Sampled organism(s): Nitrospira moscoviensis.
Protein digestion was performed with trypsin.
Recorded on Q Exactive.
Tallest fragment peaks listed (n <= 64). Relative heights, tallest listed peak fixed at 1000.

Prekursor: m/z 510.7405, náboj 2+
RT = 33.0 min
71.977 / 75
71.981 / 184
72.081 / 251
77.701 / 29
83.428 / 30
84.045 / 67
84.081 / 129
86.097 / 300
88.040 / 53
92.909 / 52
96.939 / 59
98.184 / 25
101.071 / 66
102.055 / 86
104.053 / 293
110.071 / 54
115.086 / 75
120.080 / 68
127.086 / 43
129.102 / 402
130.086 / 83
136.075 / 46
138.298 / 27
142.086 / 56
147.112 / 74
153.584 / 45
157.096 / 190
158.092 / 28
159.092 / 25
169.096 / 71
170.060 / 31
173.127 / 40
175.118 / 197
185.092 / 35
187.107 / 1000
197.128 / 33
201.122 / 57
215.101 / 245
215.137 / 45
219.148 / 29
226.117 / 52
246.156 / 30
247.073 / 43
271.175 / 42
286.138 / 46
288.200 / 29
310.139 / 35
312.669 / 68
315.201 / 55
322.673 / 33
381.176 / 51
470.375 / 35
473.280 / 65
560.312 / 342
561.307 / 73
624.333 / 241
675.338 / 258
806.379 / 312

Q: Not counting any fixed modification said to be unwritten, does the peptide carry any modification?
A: Modifications to report: none.

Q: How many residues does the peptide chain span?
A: It contains 9 residues.

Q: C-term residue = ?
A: Arginine, written R.

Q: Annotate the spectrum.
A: 175.118 y1 +R; 288.200 y2 +L; 473.280 y4 +GQ; 560.312 y5 +S; 675.338 y6 +D; 806.379 y7 +M; 215.101 b2 +DV; 158.092 y1-NH3; 271.175 y2-NH3; 88.040 a1; 187.107 a2; 247.073 internal MD; 72.081 immonium V; 84.045 immonium Q-NH3; 86.097 immonium L/I; 101.071 immonium Q; 104.053 immonium M

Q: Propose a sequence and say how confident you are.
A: DVMDSGQLR 0.99

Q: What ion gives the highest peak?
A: m/z 187.107 = a2; the first 2 residues (DV), charge 1+, minus CO.